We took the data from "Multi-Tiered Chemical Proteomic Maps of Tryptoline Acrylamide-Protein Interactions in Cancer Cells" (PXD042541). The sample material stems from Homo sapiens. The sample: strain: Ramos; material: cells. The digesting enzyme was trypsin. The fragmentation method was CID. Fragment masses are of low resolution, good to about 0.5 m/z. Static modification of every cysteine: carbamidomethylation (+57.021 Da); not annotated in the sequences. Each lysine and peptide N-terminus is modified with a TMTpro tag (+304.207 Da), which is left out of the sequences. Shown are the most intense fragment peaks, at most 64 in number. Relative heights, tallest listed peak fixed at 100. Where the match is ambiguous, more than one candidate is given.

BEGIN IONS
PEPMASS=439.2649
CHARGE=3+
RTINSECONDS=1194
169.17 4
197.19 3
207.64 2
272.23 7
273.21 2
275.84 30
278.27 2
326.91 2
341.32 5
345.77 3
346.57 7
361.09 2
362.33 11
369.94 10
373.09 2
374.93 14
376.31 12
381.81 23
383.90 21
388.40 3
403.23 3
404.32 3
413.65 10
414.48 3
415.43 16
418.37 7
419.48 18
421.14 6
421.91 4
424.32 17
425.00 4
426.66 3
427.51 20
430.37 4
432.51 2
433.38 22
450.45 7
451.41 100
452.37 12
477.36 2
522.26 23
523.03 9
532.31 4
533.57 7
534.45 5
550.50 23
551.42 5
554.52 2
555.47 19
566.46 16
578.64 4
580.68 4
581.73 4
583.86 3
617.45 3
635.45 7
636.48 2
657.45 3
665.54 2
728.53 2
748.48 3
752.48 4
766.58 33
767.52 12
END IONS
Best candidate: GTSLSDK
P(correct): 0.75
Not ruled out: ASSSEVK (0.10)
Observed mass: 1314.773 Da
Explained peaks (first sequence):
ion	m/z
y_1	451.41
y_2	566.46
y_4	766.58
y_4++	383.90
y_5++	427.51
b_1	362.33
b_3	550.50
b_3++	275.84
y_4-H2O++	374.93
b_6-H2O++	424.32
y_1 13C	452.37
b_3 13C	551.42
y_4 13C	767.52